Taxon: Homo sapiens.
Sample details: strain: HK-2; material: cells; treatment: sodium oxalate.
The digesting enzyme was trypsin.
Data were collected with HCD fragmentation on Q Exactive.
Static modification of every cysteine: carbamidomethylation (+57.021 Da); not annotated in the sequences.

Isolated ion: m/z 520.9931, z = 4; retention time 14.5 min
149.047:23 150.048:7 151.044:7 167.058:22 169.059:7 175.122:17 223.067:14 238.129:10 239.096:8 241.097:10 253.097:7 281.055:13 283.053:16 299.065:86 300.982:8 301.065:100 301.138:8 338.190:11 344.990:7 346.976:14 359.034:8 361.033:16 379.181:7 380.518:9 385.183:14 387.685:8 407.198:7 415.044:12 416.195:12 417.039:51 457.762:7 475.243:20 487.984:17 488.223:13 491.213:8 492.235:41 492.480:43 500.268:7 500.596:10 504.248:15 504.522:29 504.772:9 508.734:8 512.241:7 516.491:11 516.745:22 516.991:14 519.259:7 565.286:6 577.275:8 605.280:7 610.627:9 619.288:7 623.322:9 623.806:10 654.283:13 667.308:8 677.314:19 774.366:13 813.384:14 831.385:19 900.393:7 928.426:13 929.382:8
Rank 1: DHRPAMGYHGQGPSDHYR
Confidence in the match: 99%
Could also be: none in contention
Modifications: none
Error: +16.8 ppm
Matched intensity: 30%
Bond coverage: 11 of 17
Source protein: Chromodomain-helicase-DNA-binding protein 2 (CHD2, O14647)
Organism: Homo sapiens
Peptide ends: one end was not made by the enzyme
Interpreted peaks:
y(17)(4+): 492.235
precursor-NH3(4+): 516.745
y(3): 475.243
y(5): 677.314
y(7): 831.385
y(1): 175.122
y(7)-H2O: 813.384
precursor-NH3(4+)+i: 516.991
y(10)(3+): 385.183
y(6): 774.366
b(8): 928.426
b(12)(2+): 654.283
y(7)(2+): 416.195
precursor-H2O(4+): 516.491
y(2): 338.190
y(3)(2+): 238.129
b(5): 577.275
y(6)(2+): 387.685
y(9)(2+): 508.734
y(7)-H2O(2+): 407.198
b(2): 253.097